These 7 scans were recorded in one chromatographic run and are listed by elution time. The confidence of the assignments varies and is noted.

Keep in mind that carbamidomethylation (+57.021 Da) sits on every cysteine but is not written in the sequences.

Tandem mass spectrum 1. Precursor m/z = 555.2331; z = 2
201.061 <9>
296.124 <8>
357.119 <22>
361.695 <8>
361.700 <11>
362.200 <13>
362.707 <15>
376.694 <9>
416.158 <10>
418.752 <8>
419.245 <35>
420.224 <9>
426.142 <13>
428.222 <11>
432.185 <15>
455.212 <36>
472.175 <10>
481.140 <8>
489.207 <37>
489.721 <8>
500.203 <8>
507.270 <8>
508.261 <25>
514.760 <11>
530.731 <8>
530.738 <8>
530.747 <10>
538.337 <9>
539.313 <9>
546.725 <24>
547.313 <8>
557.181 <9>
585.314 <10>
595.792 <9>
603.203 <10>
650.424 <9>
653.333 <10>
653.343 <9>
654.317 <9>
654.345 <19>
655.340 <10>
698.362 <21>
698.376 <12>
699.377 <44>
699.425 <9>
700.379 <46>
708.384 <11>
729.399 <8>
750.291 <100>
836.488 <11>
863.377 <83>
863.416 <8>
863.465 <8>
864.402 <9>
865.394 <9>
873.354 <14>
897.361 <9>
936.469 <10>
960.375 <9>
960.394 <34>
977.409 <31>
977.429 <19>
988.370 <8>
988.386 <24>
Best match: no confident match

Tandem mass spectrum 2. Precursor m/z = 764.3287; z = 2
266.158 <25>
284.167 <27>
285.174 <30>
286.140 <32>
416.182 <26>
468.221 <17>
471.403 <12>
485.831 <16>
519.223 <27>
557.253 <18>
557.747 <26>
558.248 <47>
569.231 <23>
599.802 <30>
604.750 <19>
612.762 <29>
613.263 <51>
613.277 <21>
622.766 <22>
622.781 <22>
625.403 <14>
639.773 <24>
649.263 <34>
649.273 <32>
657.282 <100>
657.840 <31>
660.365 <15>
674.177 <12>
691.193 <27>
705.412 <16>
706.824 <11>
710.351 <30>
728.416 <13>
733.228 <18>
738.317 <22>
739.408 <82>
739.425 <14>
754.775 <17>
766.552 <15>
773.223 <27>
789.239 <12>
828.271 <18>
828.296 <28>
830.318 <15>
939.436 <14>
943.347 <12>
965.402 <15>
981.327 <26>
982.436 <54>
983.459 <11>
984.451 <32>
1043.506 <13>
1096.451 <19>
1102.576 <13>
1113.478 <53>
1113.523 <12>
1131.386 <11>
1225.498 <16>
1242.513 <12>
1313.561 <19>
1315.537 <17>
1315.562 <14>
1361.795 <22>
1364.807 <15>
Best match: DVAEMY[Phospho]DNILHK (prob. 99%)
Calculated monoisotopic mass: 1526.6476 Da | Intensity explained: 38% | Species: Homo sapiens
Assignments:
266.158 <25> y2-H2O+
284.167 <27> y2+
285.174 <30> unknown
286.140 <32> b3+
416.182 <26> unknown
468.221 <17> unknown
471.403 <12> unknown
485.831 <16> unknown
519.223 <27> unknown
557.253 <18> y8++
557.747 <26> unknown
558.248 <47> unknown
569.231 <23> unknown
599.802 <30> unknown
604.750 <19> unknown
612.762 <29> y9-H2O++
613.263 <51> y9-NH3++
613.277 <21> unknown
622.766 <22> unknown
622.781 <22> unknown
625.403 <14> unknown
639.773 <24> unknown
649.263 <34> unknown
649.273 <32> unknown
657.282 <100> y10++
657.840 <31> unknown
660.365 <15> unknown
674.177 <12> unknown
691.193 <27> unknown
705.412 <16> unknown
706.824 <11> y11++
710.351 <30> unknown
728.416 <13> unknown
733.228 <18> unknown
738.317 <22> unknown
739.408 <82> y6+
739.425 <14> unknown
754.775 <17> unknown
766.552 <15> unknown
773.223 <27> unknown
789.239 <12> b6+
828.271 <18> unknown
828.296 <28> unknown
830.318 <15> unknown
939.436 <14> unknown
943.347 <12> unknown
965.402 <15> y7-NH3+
981.327 <26> unknown
982.436 <54> y7+
983.459 <11> unknown
984.451 <32> unknown
1043.506 <13> unknown
1096.451 <19> y8-NH3+
1102.576 <13> unknown
1113.478 <53> y8+
1113.523 <12> unknown
1131.386 <11> b9+
1225.498 <16> y9-NH3+
1242.513 <12> y9+
1313.561 <19> y10+
1315.537 <17> unknown
1315.562 <14> unknown
1361.795 <22> unknown
1364.807 <15> unknown

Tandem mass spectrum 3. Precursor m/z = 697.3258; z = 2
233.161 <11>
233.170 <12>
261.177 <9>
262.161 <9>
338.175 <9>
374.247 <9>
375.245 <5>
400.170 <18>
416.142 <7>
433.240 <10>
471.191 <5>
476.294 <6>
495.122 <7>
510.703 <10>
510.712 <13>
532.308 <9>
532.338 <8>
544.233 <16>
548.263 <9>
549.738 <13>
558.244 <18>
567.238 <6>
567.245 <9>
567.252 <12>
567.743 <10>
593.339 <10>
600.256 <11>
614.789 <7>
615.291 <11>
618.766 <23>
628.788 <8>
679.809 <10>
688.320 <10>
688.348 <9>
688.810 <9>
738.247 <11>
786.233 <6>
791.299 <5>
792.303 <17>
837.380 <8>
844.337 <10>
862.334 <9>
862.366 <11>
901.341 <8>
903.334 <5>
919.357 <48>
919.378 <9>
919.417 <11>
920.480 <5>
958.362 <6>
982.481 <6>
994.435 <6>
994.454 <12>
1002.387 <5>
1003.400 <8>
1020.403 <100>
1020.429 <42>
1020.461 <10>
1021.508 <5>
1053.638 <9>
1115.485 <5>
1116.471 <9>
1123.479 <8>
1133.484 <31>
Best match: FLLTGAY[Phospho]DNTAK (prob. 99%)
Calculated monoisotopic mass: 1392.6326 Da | Intensity explained: 45% | Species: Homo sapiens
Assignments:
233.161 <11> a2+
233.170 <12> unknown
261.177 <9> unknown
262.161 <9> unknown
338.175 <9> unknown
374.247 <9> b3+
375.245 <5> unknown
400.170 <18> unknown
416.142 <7> unknown
433.240 <10> y4+
471.191 <5> unknown
476.294 <6> unknown
495.122 <7> unknown
510.703 <10> y9++
510.712 <13> unknown
532.308 <9> b5+
532.338 <8> unknown
544.233 <16> unknown
548.263 <9> y5+
549.738 <13> unknown
558.244 <18> y10-H2O++
567.238 <6> unknown
567.245 <9> y10++
567.252 <12> unknown
567.743 <10> y10++ M+1
593.339 <10> unknown
600.256 <11> unknown
614.789 <7> y11-H2O++
615.291 <11> unknown
618.766 <23> unknown
628.788 <8> unknown
679.809 <10> unknown
688.320 <10> p-H2O++
688.348 <9> unknown
688.810 <9> p-NH3++
738.247 <11> unknown
786.233 <6> unknown
791.299 <5> y6+
792.303 <17> unknown
837.380 <8> unknown
844.337 <10> y7-H2O+
862.334 <9> y7+
862.366 <11> unknown
901.341 <8> y8-H2O+
903.334 <5> unknown
919.357 <48> y8+
919.378 <9> unknown
919.417 <11> unknown
920.480 <5> unknown
958.362 <6> unknown
982.481 <6> unknown
994.435 <6> unknown
994.454 <12> unknown
1002.387 <5> y9-H2O+
1003.400 <8> unknown
1020.403 <100> y9+
1020.429 <42> unknown
1020.461 <10> unknown
1021.508 <5> unknown
1053.638 <9> unknown
1115.485 <5> y10-H2O+
1116.471 <9> y10-NH3+
1123.479 <8> unknown
1133.484 <31> y10+

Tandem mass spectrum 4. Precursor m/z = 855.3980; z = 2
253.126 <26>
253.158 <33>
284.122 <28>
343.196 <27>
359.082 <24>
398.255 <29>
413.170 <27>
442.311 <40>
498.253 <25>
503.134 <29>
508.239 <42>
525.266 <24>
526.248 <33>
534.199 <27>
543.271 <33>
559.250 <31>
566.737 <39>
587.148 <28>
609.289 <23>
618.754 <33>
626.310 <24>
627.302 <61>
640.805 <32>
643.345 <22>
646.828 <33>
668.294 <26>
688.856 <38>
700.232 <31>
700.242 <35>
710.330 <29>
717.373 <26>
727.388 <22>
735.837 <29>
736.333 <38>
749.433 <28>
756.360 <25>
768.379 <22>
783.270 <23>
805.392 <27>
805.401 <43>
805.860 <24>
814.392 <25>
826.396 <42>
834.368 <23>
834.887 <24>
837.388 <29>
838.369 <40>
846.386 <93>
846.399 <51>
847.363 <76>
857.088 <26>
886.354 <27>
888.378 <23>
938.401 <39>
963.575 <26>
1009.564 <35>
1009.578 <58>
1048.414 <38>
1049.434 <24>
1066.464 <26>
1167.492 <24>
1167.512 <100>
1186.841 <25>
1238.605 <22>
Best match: DNNY[Phospho]LPYPIHQVR picked at isotope +1 (prob. 20%) / SETFRDTY[Phospho]RLWR (prob. 5%)
Different peptides fit this precursor.
Assignments (best match):
253.126 <26> unknown
253.158 <33> unknown
284.122 <28> unknown
343.196 <27> unknown
359.082 <24> unknown
398.255 <29> unknown
413.170 <27> unknown
442.311 <40> unknown
498.253 <25> unknown
503.134 <29> unknown
508.239 <42> unknown
525.266 <24> unknown
526.248 <33> unknown
534.199 <27> unknown
543.271 <33> unknown
559.250 <31> unknown
566.737 <39> unknown
587.148 <28> b4+
609.289 <23> unknown
618.754 <33> unknown
626.310 <24> unknown
627.302 <61> unknown
640.805 <32> unknown
643.345 <22> unknown
646.828 <33> unknown
668.294 <26> unknown
688.856 <38> unknown
700.232 <31> b5+
700.242 <35> unknown
710.330 <29> unknown
717.373 <26> unknown
727.388 <22> unknown
735.837 <29> unknown
736.333 <38> unknown
749.433 <28> y6+
756.360 <25> unknown
768.379 <22> unknown
783.270 <23> unknown
805.392 <27> unknown
805.401 <43> unknown
805.860 <24> unknown
814.392 <25> unknown
826.396 <42> unknown
834.368 <23> unknown
834.887 <24> unknown
837.388 <29> unknown
838.369 <40> unknown
846.386 <93> p-NH3++
846.399 <51> unknown
847.363 <76> unknown
857.088 <26> unknown
886.354 <27> unknown
888.378 <23> unknown
938.401 <39> unknown
963.575 <26> unknown
1009.564 <35> y8+
1009.578 <58> unknown
1048.414 <38> unknown
1049.434 <24> unknown
1066.464 <26> unknown
1167.492 <24> unknown
1167.512 <100> unknown
1186.841 <25> unknown
1238.605 <22> unknown

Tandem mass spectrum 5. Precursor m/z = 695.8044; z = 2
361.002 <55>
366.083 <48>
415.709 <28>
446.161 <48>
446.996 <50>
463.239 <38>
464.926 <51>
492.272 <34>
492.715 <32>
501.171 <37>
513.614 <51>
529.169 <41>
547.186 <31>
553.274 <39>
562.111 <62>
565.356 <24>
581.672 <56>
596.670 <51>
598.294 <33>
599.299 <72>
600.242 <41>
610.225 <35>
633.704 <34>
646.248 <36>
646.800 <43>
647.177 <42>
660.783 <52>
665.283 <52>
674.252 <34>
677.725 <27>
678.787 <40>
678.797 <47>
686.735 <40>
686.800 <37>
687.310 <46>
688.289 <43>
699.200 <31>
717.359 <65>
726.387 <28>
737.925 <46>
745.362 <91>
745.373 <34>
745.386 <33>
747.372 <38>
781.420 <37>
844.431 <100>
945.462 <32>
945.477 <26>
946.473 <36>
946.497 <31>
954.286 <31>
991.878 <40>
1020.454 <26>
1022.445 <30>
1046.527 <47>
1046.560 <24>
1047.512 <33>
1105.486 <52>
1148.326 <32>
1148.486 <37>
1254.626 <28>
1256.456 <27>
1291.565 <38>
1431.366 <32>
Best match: TY[Phospho]TTVFNLQSH (prob. 95%)
Calculated monoisotopic mass: 1389.5966 Da | Intensity explained: 16% | Species: Homo sapiens
Assignments:
361.002 <55> unknown
366.083 <48> unknown
415.709 <28> unknown
446.161 <48> unknown
446.996 <50> unknown
463.239 <38> unknown
464.926 <51> unknown
492.272 <34> unknown
492.715 <32> unknown
501.171 <37> unknown
513.614 <51> unknown
529.169 <41> b4-H2O+
547.186 <31> unknown
553.274 <39> unknown
562.111 <62> unknown
565.356 <24> unknown
581.672 <56> unknown
596.670 <51> unknown
598.294 <33> y5+
599.299 <72> unknown
600.242 <41> unknown
610.225 <35> unknown
633.704 <34> unknown
646.248 <36> b5+
646.800 <43> unknown
647.177 <42> unknown
660.783 <52> unknown
665.283 <52> unknown
674.252 <34> unknown
677.725 <27> unknown
678.787 <40> unknown
678.797 <47> unknown
686.735 <40> unknown
686.800 <37> p-H2O++
687.310 <46> unknown
688.289 <43> unknown
699.200 <31> unknown
717.359 <65> unknown
726.387 <28> unknown
737.925 <46> unknown
745.362 <91> y6+
745.373 <34> unknown
745.386 <33> unknown
747.372 <38> unknown
781.420 <37> unknown
844.431 <100> y7+
945.462 <32> unknown
945.477 <26> y8+
946.473 <36> unknown
946.497 <31> unknown
954.286 <31> unknown
991.878 <40> unknown
1020.454 <26> unknown
1022.445 <30> unknown
1046.527 <47> y9+
1046.560 <24> unknown
1047.512 <33> unknown
1105.486 <52> unknown
1148.326 <32> unknown
1148.486 <37> unknown
1254.626 <28> unknown
1256.456 <27> unknown
1291.565 <38> unknown
1431.366 <32> unknown

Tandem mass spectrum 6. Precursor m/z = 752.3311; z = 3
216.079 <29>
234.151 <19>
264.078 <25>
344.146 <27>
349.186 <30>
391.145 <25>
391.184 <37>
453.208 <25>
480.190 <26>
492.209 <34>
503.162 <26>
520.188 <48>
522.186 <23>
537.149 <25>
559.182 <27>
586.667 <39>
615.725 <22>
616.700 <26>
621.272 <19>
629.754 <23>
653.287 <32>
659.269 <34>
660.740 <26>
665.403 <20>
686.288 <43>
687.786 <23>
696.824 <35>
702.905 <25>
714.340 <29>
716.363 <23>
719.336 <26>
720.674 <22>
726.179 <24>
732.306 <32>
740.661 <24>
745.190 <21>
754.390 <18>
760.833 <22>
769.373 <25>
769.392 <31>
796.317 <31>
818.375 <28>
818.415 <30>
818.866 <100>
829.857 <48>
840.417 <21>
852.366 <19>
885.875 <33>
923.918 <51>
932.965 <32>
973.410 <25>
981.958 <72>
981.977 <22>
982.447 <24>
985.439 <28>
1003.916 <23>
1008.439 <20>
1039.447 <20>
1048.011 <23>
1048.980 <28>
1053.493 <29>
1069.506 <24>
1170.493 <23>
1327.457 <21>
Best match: CMVEVPQELETSTGHS[Phospho]LEK picked at isotope +1 (prob. 65%) / CMVEVPQELETS[Phospho]TGHSLEK picked at isotope +1 (prob. 10%) / CMVEVPQELETST[Phospho]GHSLEK picked at isotope +1 (prob. 10%)
The fragments leave the site open.
Species: Homo sapiens
Assignments (best match):
216.079 <29> unknown
234.151 <19> unknown
264.078 <25> unknown
344.146 <27> unknown
349.186 <30> unknown
391.145 <25> b3+
391.184 <37> unknown
453.208 <25> unknown
480.190 <26> unknown
492.209 <34> unknown
503.162 <26> unknown
520.188 <48> b4+
522.186 <23> unknown
537.149 <25> unknown
559.182 <27> unknown
586.667 <39> unknown
615.725 <22> unknown
616.700 <26> unknown
621.272 <19> unknown
629.754 <23> unknown
653.287 <32> unknown
659.269 <34> unknown
660.740 <26> unknown
665.403 <20> unknown
686.288 <43> unknown
687.786 <23> unknown
696.824 <35> unknown
702.905 <25> unknown
714.340 <29> unknown
716.363 <23> unknown
719.336 <26> p-H3PO4+++
720.674 <22> unknown
726.179 <24> unknown
732.306 <32> y6-H2O+
740.661 <24> unknown
745.190 <21> unknown
754.390 <18> unknown
760.833 <22> y13-H2O++
769.373 <25> y14-H3PO4++
769.392 <31> unknown
796.317 <31> unknown
818.375 <28> y14++
818.415 <30> unknown
818.866 <100> unknown
829.857 <48> unknown
840.417 <21> y8-H3PO4+
852.366 <19> unknown
885.875 <33> unknown
923.918 <51> y16-NH3++
932.965 <32> y17-H3PO4++
973.410 <25> b8+
981.958 <72> y17++
981.977 <22> unknown
982.447 <24> unknown
985.439 <28> unknown
1003.916 <23> unknown
1008.439 <20> unknown
1039.447 <20> y9+
1048.011 <23> unknown
1048.980 <28> unknown
1053.493 <29> unknown
1069.506 <24> unknown
1170.493 <23> unknown
1327.457 <21> unknown

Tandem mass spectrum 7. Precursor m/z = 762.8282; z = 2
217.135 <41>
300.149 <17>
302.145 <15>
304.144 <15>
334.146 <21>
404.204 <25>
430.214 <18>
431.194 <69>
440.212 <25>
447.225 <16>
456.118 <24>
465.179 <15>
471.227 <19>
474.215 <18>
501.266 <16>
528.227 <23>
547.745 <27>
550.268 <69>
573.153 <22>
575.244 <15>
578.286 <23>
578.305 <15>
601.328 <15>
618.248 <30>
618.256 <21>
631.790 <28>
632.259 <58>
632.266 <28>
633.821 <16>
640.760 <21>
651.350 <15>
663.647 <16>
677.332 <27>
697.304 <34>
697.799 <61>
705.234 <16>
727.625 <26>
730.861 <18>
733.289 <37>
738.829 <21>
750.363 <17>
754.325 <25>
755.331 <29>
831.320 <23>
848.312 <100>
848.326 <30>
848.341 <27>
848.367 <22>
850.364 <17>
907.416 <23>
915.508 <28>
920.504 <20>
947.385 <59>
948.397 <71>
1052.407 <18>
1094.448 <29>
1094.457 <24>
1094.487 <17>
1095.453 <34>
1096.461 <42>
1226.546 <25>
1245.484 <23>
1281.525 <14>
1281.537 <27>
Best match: MLGEFVDDY[Phospho]TVR (prob. 99%)
Calculated monoisotopic mass: 1523.6367 Da | Intensity explained: 26% | Species: Homo sapiens
Assignments:
217.135 <41> a2+
300.149 <17> unknown
302.145 <15> unknown
304.144 <15> unknown
334.146 <21> unknown
404.204 <25> unknown
430.214 <18> unknown
431.194 <69> b4+
440.212 <25> unknown
447.225 <16> internal LGEF
456.118 <24> unknown
465.179 <15> unknown
471.227 <19> unknown
474.215 <18> unknown
501.266 <16> unknown
528.227 <23> unknown
547.745 <27> unknown
550.268 <69> unknown
573.153 <22> internal VDDY[Phospho]
575.244 <15> unknown
578.286 <23> unknown
578.305 <15> unknown
601.328 <15> unknown
618.248 <30> unknown
618.256 <21> y4+
631.790 <28> unknown
632.259 <58> unknown
632.266 <28> unknown
633.821 <16> unknown
640.760 <21> y10++
651.350 <15> unknown
663.647 <16> unknown
677.332 <27> b6+
697.304 <34> y11++
697.799 <61> unknown
705.234 <16> unknown
727.625 <26> unknown
730.861 <18> unknown
733.289 <37> y5+
738.829 <21> unknown
750.363 <17> unknown
754.325 <25> unknown
755.331 <29> unknown
831.320 <23> unknown
848.312 <100> y6+
848.326 <30> unknown
848.341 <27> unknown
848.367 <22> unknown
850.364 <17> unknown
907.416 <23> unknown
915.508 <28> unknown
920.504 <20> unknown
947.385 <59> y7+
948.397 <71> unknown
1052.407 <18> unknown
1094.448 <29> unknown
1094.457 <24> y8+
1094.487 <17> unknown
1095.453 <34> unknown
1096.461 <42> unknown
1226.546 <25> unknown
1245.484 <23> unknown
1281.525 <14> unknown
1281.537 <27> unknown

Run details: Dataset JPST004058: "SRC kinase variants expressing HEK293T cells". The sample material stems from Homo sapiens. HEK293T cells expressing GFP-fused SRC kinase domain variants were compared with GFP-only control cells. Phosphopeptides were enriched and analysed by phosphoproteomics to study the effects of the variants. Conditions of this sample: strain: HEK293T; material: cell lysate; extract: TiO2 phosphopeptide enrichment. Protease: trypsin.